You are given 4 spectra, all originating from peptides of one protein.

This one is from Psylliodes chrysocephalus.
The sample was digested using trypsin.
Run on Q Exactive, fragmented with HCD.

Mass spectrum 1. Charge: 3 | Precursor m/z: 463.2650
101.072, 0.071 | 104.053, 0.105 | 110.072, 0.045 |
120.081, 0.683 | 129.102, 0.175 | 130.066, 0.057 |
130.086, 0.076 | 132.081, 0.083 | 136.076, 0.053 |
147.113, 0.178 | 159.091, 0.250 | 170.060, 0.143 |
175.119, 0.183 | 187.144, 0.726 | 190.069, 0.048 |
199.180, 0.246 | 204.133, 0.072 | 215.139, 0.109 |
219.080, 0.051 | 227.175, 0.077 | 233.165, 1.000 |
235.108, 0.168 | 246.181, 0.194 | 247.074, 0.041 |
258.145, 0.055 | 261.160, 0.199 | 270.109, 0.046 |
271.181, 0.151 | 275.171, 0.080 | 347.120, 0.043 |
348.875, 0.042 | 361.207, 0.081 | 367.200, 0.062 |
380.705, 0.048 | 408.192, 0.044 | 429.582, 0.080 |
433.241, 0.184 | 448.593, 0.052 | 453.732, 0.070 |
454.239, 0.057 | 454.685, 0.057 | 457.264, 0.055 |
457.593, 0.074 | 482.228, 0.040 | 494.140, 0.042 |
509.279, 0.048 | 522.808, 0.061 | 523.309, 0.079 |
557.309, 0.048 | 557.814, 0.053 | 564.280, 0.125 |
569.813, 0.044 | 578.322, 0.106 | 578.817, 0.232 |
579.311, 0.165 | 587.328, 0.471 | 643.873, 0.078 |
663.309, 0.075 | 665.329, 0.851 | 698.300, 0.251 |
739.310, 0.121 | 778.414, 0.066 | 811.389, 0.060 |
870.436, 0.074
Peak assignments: 175.119: y1 +R, 271.181: y4 2+ +PLR, 522.808: y8 2+, 348.875: y8 3+, 587.328: y9 2+ +E, 643.873: y10 2+ +I, 429.582: y10 3+, 215.139: b2 +TI, 578.322: y9-H2O 2+, 578.817: y9-NH3 2+, 187.144: a2, 457.264: precursor-H2O 3+, 457.593: precursor-NH3 3+, 120.081: immonium F, 523.309: y8 2+ iso1
Peptide: TIEAFREPLRR
Confidence: 98%

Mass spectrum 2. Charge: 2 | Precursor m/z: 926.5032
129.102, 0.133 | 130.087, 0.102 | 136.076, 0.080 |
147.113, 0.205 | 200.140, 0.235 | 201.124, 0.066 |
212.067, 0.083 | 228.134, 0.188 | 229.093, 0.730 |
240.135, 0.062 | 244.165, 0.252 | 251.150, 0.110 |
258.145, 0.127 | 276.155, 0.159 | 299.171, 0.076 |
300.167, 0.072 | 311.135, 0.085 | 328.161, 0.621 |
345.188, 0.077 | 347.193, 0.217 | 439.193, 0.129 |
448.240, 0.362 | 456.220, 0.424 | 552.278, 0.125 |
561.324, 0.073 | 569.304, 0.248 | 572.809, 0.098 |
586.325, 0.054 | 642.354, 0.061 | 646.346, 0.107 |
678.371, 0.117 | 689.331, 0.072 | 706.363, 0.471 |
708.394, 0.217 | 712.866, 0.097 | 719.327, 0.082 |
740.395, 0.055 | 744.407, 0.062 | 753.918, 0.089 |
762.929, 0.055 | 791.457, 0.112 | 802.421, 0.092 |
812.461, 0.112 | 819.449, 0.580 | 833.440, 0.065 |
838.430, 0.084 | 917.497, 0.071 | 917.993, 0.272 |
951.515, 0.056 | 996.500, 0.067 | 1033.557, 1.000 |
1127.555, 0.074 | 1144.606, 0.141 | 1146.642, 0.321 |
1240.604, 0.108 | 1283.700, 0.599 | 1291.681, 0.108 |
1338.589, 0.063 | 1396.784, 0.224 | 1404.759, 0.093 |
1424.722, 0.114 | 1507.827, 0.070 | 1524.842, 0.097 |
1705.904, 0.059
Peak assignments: 147.113: y1 +K, 276.155: y2 +E, 347.193: y3 +A, 448.240: y4 +T, 561.324: y5 +I, 708.394: y6 +F, 1033.557: y9 +PLD, 1146.642: y10 +L, 1283.700: y11 +H, 642.354: y11 2+, 1396.784: y12 +I, 1524.842: y13 +Q, 762.929: y13 2+, 812.461: y14 2+ +V, 229.093: b2 +NN, 328.161: b3 +V, 456.220: b4 +Q, 569.304: b5 +I, 706.363: b6 +H, 819.449: b7 +L, 1144.606: b10 +PLD, 572.809: b10 2+, 1291.681: b11 +F, 646.346: b11 2+, 1404.759: b12 +I, 1705.904: b15 +TAE, 129.102: y1-H2O, 130.087: y1-NH3, 258.145: y2-H2O, 1507.827: y13-NH3, 753.918: y13-H2O 2+, 212.067: b2-NH3, 311.135: b3-NH3, 439.193: b4-NH3, 552.278: b5-NH3, 689.331: b6-NH3, 802.421: b7-NH3, 744.407: b13-H2O 2+, 300.167: a3, 678.371: a6, 791.457: a7, 917.497: precursor-H2O 2+, 917.993: precursor-NH3 2+, 200.140: int(VQ-CO), 228.134: int(VQ), 251.150: int(IH), 586.325: int(PLDFI)
Peptide: NNVQIHLPLDFITAEK
Confidence: 99%

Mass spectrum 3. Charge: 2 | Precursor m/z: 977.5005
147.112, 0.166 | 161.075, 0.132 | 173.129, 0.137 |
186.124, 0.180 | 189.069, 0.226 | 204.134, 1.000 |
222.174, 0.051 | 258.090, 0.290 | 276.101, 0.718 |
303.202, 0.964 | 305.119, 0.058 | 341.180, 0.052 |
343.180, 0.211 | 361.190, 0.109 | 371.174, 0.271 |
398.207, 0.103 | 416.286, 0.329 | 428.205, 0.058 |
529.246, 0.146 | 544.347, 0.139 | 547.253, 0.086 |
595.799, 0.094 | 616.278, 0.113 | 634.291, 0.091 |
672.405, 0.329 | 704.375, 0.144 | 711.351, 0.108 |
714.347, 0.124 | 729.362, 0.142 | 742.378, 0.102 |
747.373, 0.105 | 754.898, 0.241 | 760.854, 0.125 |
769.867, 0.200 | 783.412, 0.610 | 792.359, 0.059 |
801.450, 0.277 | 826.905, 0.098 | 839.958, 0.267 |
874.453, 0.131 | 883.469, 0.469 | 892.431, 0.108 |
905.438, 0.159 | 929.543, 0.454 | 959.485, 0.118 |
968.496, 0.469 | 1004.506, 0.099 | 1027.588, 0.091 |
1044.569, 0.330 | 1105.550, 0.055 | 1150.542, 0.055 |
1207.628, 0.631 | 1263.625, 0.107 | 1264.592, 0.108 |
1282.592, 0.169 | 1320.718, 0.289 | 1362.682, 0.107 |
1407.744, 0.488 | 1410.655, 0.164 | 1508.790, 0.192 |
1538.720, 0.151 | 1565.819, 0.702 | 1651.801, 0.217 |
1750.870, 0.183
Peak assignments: 147.112: y1 +K, 204.134: y2 +G, 303.202: y3 +V, 416.286: y4 +I, 544.347: y5 +Q, 672.405: y7 +GA, 801.450: y8 +E, 929.543: y9 +K, 1044.569: y10 +D, 1207.628: y11 +Y, 1320.718: y12 +L, 1407.744: y13 +S, 704.375: y13 2+, 1508.790: y14 +T, 754.898: y14 2+, 1565.819: y15 +G, 783.412: y15 2+, 839.958: y16 2+ +I, 883.469: y17 2+ +S, 189.069: b2 +GM, 276.101: b3 +S, 547.253: b6 +IGT, 634.291: b7 +S, 747.373: b8 +L, 1282.592: b12, 1410.655: b14 +GA, 1538.720: b15 +Q, 769.867: b15 2+, 1651.801: b16 +I, 1750.870: b17 +V, 186.124: y2-H2O, 595.799: y11-NH3 2+, 874.453: y17-H2O 2+, 258.090: b3-H2O, 371.174: b4-H2O, 529.246: b6-H2O, 616.278: b7-H2O, 729.362: b8-H2O, 892.431: b9-H2O, 1264.592: b12-H2O, 760.854: b15-H2O 2+, 161.075: a2, 968.496: precursor-H2O 2+
Peptide: GMSIGTSLYDKEGAQIVGK
Confidence: 99%

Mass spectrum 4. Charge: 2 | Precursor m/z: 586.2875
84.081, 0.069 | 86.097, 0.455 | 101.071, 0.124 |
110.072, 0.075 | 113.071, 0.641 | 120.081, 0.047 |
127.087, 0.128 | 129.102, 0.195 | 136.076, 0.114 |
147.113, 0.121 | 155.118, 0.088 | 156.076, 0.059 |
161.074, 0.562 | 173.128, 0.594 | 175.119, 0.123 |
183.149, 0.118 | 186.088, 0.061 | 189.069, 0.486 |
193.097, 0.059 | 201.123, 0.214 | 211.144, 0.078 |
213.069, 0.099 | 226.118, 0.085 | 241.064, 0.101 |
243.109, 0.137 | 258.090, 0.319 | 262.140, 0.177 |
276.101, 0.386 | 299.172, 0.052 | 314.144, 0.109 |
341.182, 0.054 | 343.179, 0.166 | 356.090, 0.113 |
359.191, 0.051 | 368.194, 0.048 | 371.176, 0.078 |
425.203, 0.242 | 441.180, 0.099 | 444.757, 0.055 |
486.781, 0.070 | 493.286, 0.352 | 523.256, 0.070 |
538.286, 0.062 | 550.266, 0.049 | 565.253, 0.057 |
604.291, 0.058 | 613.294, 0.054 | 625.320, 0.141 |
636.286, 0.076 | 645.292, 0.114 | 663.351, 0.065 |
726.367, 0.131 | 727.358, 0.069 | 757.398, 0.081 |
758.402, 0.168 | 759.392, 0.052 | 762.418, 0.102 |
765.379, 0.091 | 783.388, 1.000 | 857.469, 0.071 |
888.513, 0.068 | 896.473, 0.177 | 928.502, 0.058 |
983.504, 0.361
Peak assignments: 147.113: y1 +K, 262.140: y2 +D, 425.203: y3 +Y, 538.286: y4 +L, 625.320: y5 +S, 726.367: y6 +T, 783.388: y7 +G, 896.473: y8 +I, 983.504: y9 +S, 189.069: b2 +GM, 276.101: b3 +S, 129.102: y1-H2O, 765.379: y7-H2O, 258.090: b3-H2O, 371.176: b4-H2O, 161.074: a2, 173.128: int(SI-CO), 201.123: int(SI), 359.191: int(SIGT), 84.081: immonium K-NH3, 86.097: immonium L/I, 136.076: immonium Y
Peptide: GMSIGTSLYDK
Confidence: 99%

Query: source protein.
Phosphoglycerate kinase (PSYICH_LOCUS11783, A0A9P0D9P9).

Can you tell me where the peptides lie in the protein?
GMSIGTSLYDK (277-287), GMSIGTSLYDKEGAQIVGK (277-295), NNVQIHLPLDFITAEK (303-318), TIEAFREPLRR (347-357).

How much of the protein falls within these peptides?
Of 444 residues, they cover 46 (10%).